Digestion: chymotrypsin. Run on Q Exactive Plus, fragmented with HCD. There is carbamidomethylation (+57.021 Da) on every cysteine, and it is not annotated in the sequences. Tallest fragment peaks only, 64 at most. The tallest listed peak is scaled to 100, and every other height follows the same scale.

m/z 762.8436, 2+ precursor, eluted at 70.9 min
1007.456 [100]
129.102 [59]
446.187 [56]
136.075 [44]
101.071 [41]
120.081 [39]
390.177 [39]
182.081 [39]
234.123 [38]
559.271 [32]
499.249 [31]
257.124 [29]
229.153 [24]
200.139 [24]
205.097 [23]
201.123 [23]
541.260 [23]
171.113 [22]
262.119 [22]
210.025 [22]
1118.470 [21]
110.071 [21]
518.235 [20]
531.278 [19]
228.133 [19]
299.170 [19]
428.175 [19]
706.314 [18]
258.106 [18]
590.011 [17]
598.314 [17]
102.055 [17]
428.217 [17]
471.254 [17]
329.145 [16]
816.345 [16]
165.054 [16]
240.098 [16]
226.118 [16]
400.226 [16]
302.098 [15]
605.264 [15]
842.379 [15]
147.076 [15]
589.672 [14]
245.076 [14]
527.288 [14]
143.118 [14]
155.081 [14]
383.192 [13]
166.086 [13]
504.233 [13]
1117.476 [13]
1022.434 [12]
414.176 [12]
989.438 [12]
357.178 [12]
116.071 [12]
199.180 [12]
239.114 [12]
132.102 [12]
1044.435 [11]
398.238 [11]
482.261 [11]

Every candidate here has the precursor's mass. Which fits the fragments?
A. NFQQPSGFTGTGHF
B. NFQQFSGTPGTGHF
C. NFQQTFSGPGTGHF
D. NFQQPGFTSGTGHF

D, that is, NFQQPGFTSGTGHF.

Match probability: 99%
Assigned peaks: 101.071 = Imm-Q | 110.071 = Imm-H | 120.081 = Imm-F | 166.086 = y1 | 234.123 = a2 | 262.119 = b2 | 390.177 = b3 | 504.233 = y10++ | 518.235 = b4 | 605.264 = y6 | 706.314 = y7 | 989.438 = b9-H2O | 1007.456 = b9